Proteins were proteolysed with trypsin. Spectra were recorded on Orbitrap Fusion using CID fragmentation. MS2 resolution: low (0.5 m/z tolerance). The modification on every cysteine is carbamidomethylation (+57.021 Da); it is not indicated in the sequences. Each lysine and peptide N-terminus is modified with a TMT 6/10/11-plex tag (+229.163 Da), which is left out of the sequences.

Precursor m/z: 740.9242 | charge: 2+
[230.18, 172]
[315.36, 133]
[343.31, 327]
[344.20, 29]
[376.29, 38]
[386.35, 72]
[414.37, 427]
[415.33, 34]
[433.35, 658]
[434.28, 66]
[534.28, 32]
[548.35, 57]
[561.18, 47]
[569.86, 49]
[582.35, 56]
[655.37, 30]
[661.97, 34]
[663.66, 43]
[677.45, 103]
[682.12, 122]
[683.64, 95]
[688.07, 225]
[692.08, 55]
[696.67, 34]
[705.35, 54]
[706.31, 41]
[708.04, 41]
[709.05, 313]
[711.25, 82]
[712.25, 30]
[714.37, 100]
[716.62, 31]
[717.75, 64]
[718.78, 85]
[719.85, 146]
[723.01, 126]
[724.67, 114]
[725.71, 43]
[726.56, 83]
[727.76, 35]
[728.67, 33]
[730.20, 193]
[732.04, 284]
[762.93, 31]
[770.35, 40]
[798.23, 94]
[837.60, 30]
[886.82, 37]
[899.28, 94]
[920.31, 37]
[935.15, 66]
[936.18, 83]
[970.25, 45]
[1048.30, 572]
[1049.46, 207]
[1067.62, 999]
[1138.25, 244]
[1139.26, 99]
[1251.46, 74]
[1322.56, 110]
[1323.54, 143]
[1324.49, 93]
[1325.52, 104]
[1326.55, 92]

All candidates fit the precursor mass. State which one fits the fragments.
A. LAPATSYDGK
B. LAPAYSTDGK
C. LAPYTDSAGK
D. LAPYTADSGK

The answer is LAPATSYDGK, option A. Matched b and y ions by option: 17 for A, 13 for B, 11 for C and 11 for D.

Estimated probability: 99%
Assigned peaks: {"315.36": "a(1)+", "343.31": "b(1)+", "376.29": "y(1)+", "386.35": "a(2)+", "414.37": "b(2)+", "433.35": "y(2)+", "434.28": "y(2)+ isotope", "534.28": "y(8)++", "548.35": "y(3)+", "569.86": "y(9)++", "582.35": "b(4)+", "683.64": "b(5)+", "711.25": "y(4)+", "712.25": "y(4)+ isotope", "732.04": "parent-H2O++", "770.35": "b(6)+", "798.23": "y(5)+", "899.28": "y(6)+", "1048.30": "b(8)+", "1049.46": "b(8)+ isotope", "1067.62": "y(8)+"}